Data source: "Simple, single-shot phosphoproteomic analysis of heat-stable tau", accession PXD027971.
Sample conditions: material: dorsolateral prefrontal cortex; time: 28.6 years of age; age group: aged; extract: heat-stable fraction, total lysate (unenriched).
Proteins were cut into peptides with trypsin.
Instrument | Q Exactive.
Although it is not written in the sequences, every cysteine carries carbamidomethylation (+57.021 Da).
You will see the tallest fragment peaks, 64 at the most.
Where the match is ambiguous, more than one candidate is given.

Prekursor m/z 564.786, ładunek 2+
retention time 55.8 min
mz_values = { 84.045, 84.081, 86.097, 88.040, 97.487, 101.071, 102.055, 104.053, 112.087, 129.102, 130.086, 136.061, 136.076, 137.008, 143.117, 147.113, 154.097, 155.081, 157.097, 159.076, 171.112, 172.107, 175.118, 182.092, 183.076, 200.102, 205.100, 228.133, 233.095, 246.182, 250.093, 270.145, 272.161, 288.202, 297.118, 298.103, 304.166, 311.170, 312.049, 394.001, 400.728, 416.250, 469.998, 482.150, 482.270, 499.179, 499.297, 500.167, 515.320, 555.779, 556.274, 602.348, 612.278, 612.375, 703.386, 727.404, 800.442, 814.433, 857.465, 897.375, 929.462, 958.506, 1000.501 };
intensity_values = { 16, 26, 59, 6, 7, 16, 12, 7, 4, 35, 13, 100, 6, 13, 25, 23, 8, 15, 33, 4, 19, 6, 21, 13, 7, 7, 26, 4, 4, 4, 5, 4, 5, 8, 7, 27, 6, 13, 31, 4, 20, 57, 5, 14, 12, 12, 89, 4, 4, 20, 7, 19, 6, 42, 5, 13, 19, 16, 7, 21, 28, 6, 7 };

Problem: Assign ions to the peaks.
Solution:
175.118,y1 +R
499.297,y4 +PLN
612.375,y5 +I
727.404,y6 +D
814.433,y7 +S
929.462,y8 +D
1000.501,y9 +A
200.102,b2 +QA
482.270,y4-NH3
182.092,b2-H2O
183.076,b2-NH3
297.118,b3-H2O
298.103,b3-NH3
499.179,b5-H2O
500.167,b5-NH3
101.071,a1
172.107,a2
555.779,parent-H2O^2
556.274,parent-NH3^2
84.045,imm. Q-NH3
86.097,imm. L/I
88.040,imm. D
112.087,imm. R-NH3

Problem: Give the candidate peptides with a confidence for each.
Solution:
1. QADSDIPLNR 99%
Another precursor seems to contribute: GLTGPTSVPATK, 2+, precursor 564.82. Ions: y1 147.113, b2 171.112, b3 272.161, y4 416.250, y6 602.348, y8 800.442, y9 857.465